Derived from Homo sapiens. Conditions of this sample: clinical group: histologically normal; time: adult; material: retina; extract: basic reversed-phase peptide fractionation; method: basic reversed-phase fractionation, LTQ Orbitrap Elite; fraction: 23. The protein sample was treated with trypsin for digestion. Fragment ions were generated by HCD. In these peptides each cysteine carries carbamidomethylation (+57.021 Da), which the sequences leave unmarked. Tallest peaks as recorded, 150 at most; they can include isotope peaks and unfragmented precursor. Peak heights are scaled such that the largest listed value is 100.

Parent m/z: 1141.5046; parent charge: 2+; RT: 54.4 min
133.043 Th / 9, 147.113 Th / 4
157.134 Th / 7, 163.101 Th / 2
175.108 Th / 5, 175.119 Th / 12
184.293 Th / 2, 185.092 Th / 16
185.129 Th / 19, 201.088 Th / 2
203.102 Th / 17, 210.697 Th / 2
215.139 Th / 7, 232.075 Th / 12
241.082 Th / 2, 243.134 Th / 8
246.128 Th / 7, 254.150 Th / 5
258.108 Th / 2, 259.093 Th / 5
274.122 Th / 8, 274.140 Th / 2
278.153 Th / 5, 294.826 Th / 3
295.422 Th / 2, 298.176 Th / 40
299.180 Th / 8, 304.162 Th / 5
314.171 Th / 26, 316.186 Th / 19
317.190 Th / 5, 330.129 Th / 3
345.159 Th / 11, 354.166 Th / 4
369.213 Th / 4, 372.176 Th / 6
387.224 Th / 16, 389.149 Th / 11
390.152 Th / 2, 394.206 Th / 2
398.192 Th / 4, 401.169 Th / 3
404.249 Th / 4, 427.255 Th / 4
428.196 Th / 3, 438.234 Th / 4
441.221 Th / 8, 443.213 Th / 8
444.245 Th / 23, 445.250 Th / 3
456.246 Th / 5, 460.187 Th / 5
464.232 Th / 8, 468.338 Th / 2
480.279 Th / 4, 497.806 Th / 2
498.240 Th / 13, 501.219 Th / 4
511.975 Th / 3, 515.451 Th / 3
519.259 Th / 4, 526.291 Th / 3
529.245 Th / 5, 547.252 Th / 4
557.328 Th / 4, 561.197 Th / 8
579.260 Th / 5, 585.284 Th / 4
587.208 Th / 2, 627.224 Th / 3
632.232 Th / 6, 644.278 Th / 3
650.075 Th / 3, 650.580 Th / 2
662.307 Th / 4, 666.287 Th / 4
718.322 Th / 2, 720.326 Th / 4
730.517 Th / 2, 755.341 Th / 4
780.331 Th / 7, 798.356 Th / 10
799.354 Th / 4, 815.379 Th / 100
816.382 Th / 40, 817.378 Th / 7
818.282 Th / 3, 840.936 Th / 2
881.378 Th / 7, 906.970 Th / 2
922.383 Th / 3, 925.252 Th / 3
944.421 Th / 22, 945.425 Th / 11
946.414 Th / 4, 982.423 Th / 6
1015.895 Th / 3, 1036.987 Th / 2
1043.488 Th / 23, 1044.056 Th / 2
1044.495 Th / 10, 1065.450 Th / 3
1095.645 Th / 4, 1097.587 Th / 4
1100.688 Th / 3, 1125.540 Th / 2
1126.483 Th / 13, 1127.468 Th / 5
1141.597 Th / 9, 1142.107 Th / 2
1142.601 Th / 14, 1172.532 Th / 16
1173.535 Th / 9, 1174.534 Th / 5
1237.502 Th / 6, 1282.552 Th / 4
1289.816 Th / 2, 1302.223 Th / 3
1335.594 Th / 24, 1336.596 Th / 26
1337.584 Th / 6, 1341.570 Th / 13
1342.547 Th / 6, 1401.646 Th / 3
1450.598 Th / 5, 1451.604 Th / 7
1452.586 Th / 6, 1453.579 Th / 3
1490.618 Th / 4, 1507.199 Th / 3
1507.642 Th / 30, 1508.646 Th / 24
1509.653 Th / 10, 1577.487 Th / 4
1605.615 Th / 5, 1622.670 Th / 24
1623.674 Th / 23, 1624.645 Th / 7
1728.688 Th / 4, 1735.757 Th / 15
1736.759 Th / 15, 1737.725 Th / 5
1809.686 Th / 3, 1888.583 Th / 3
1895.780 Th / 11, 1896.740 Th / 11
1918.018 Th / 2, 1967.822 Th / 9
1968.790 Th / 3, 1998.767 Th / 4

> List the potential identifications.
TTLACLN(+0.98)GDYEVEPGYGHER
Estimated probability: 99%

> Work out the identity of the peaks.
imm. C(cam) = 133.043; internal LA-CO = 157.134; a2 = 175.108; y1 = 175.119; b2-H2O = 185.092; internal LA = 185.129; b2 = 203.102; internal TL = 215.139; internal AC = 232.075; internal CL-CO = 246.128; internal CL = 274.122; b3-H2O = 298.176; b3-H2O iso1 = 299.180; y2 = 304.162; b3 = 316.186; b3 iso1 = 317.190; internal LAC = 345.159; b4-H2O = 369.213; b4 = 387.224; internal CLN(+0.98) = 389.149; internal CLN(+0.98) iso1 = 390.152; internal LN(+0.98)GD = 401.169; y3 = 441.221; internal ACLN(+0.98) = 460.187; y4 = 498.240; a5 = 519.259; b5-H2O = 529.245; b5 = 547.252; y5-NH3 = 644.278; y6 = 718.322; y7-NH3 = 798.356; y7-NH3 iso1 = 799.354; y7 = 815.379; y7 iso1 = 816.382; y8 = 944.421; y8 iso1 = 945.425; y9 = 1043.488; y9 iso1 = 1044.495; y10 = 1172.532; y10 iso1 = 1173.535; y10 iso2 = 1174.534; y11 = 1335.594; y11 iso1 = 1336.596; y13-NH3 = 1490.618; y13 = 1507.642; y13 iso1 = 1508.646; y13 iso2 = 1509.653; y14 = 1622.670; y14 iso1 = 1623.674; y15 = 1735.757; y15 iso1 = 1736.759; y16 = 1895.780

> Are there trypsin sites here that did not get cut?
No missed sites.